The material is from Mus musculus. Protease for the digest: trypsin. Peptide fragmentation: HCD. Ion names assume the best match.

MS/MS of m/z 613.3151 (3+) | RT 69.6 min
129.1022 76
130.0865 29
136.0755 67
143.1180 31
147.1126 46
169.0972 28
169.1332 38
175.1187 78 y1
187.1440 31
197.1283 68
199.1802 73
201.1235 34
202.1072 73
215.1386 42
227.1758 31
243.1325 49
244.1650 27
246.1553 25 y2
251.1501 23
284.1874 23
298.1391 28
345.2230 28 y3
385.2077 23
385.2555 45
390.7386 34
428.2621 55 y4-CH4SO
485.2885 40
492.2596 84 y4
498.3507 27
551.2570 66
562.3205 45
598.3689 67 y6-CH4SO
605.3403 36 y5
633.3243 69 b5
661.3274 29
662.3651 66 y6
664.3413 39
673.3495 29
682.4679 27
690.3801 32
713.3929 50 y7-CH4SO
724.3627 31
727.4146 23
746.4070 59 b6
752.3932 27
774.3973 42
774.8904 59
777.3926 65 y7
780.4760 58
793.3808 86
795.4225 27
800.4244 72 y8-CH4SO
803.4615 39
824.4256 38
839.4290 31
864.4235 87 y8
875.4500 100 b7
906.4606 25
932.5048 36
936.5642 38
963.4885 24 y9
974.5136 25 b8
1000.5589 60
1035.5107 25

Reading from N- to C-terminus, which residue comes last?
R, arginine.

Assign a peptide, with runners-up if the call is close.
KFDEILEVSDGIM[+15.9949]VAR
How sure: 0.99

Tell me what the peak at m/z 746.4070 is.
mz=746.4070; ion=b6; description=the first 6 residues (KFDEIL), charge 1+